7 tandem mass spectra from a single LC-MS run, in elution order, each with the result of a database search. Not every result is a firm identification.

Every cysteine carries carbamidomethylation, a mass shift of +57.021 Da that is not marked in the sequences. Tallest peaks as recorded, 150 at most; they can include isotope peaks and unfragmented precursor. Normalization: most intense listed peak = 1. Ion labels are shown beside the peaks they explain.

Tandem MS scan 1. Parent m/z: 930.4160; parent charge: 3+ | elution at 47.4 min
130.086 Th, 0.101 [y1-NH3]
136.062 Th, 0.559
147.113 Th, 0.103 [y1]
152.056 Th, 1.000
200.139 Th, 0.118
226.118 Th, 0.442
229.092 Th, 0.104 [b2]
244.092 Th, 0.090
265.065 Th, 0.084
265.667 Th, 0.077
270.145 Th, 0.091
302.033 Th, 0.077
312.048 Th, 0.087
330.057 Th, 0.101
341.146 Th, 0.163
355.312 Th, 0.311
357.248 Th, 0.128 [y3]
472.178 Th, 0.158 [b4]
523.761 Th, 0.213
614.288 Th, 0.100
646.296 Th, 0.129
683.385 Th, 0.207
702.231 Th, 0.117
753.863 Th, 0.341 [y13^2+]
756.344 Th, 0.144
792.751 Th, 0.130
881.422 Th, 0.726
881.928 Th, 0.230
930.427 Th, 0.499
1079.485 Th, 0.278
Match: NNDQPQSANANEPQDSTVNLQS(ph)PLK
Conf.: possible
Precursor neutral mass: 2788.226 Da

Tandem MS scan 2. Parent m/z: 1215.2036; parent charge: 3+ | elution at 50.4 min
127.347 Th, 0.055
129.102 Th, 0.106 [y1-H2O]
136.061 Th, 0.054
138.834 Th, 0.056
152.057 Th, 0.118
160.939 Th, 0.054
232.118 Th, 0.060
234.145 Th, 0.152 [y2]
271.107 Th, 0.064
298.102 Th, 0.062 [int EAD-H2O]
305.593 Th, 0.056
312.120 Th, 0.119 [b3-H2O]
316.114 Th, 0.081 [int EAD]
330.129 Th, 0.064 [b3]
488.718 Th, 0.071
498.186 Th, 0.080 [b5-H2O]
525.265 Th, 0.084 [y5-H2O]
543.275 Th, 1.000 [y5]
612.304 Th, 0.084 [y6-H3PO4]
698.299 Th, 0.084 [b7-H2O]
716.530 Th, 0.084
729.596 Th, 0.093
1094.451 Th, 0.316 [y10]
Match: EAEADLSFDSYHSTQTDLGPSLGKPGETS(ph)PPDSK
Conf.: possible
Precursor neutral mass: 3642.589 Da

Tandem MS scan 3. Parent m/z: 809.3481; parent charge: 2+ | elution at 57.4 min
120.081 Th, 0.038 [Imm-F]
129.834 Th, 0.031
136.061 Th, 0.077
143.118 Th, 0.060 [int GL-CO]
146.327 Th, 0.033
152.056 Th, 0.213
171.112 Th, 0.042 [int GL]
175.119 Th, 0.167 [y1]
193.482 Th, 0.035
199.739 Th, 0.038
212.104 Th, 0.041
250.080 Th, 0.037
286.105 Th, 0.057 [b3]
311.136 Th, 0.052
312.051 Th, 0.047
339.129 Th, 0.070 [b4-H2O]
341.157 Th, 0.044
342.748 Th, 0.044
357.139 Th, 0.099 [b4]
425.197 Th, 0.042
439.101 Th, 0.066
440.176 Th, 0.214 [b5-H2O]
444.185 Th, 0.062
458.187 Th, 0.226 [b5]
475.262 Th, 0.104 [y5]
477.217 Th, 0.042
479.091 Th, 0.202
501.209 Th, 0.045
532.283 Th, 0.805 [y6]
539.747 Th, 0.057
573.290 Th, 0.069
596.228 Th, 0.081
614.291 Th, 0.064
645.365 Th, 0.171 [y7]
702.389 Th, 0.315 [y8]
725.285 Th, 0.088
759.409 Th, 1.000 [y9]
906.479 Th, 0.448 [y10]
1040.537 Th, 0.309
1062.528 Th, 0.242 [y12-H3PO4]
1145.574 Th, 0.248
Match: (pyro)-QSSATSS(ph)FGGLGGGSVR
Conf.: possible
Runners-up: (pyro)-QSSATS(ph)SFGGLGGGSVR (possible)
These differ only in where the modification sits.
Precursor neutral mass: 1616.682 Da

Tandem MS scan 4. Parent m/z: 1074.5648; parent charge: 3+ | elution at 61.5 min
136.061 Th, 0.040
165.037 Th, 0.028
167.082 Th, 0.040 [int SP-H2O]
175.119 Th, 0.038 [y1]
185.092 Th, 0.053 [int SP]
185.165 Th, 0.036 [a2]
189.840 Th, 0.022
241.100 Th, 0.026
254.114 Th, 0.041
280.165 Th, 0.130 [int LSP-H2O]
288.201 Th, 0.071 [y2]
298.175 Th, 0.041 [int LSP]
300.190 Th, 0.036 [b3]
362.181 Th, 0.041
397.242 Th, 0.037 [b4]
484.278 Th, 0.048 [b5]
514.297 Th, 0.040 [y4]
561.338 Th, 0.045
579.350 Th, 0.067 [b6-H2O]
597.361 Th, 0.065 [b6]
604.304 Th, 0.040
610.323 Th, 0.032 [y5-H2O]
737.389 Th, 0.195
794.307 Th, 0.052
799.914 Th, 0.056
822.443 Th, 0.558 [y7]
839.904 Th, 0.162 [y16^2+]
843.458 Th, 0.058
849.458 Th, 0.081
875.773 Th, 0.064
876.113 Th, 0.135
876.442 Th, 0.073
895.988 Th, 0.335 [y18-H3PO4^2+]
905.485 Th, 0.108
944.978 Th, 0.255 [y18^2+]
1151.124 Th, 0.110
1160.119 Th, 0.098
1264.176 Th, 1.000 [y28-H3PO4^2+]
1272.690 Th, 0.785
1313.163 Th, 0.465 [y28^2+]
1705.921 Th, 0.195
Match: VLSPSLPGAGGAGGLVPLPGAPGGRPS(ph)PPNPELR
Conf.: probable
Theoretical neutral mass: 3220.6758 Da
Backbone bonds with an ion: 10 of 33
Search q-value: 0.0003
Precursor neutral mass: 3220.673 Da

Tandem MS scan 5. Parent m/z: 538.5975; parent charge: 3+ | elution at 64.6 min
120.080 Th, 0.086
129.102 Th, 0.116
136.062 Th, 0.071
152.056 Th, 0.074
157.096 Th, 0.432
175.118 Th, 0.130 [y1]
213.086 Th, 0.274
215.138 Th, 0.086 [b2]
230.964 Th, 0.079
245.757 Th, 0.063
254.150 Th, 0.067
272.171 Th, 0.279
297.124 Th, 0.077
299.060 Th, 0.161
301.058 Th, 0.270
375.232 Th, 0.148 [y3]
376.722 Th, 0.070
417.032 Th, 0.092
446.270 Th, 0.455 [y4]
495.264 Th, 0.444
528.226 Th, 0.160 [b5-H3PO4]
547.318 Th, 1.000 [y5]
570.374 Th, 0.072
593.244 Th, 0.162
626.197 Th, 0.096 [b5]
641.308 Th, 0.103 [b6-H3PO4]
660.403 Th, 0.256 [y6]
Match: ITES(ph)DLSQLTASIR
Conf.: likely
Runners-up: ITESDLS(ph)QLTASIR (unlikely); IT(ph)ESDLSQLTASIR (unlikely)
These differ only in where the modification sits.
Precursor neutral mass: 1612.771 Da

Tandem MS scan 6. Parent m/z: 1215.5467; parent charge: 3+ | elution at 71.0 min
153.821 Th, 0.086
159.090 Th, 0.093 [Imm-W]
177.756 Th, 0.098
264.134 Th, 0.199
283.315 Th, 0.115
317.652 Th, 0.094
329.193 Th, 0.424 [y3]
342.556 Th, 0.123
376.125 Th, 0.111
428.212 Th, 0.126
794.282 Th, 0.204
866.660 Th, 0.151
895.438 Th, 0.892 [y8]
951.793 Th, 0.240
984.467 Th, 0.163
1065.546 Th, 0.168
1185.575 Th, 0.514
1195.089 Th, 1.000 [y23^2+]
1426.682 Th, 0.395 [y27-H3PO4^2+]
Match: ESLPTS(ph)PPWT(ph)PGASRPPSSLDGWVSPGPWEPGR
Conf.: unlikely
Runners-up: ES(ph)LPTSPPWT(ph)PGASRPPSSLDGWVSPGPWEPGR (unlikely)
These differ only in where the modification sits.
Precursor neutral mass: 3643.618 Da

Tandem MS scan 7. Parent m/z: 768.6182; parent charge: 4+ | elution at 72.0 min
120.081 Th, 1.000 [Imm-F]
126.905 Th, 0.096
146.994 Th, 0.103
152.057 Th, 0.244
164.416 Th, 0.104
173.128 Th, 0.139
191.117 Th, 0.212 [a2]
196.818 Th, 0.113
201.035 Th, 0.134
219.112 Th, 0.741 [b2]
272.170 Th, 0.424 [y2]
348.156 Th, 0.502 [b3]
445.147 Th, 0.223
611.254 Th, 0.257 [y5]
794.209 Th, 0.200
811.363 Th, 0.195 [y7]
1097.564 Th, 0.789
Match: FAELPEFRPEEVLPS(ph)PTLQSLATS(ph)PR
Conf.: possible
Runners-up: FAELPEFRPEEVLPSPT(ph)LQSLATS(ph)PR (unlikely)
These differ only in where the modification sits.
Precursor neutral mass: 3070.444 Da

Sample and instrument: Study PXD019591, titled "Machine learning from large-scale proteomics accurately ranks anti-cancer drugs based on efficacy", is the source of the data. The sample analysed here came from Homo sapiens. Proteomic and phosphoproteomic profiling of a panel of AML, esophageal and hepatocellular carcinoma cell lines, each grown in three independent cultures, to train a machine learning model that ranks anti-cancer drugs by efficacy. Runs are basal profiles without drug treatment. The peptides result from digestion with trypsin. Run on Q Exactive Plus.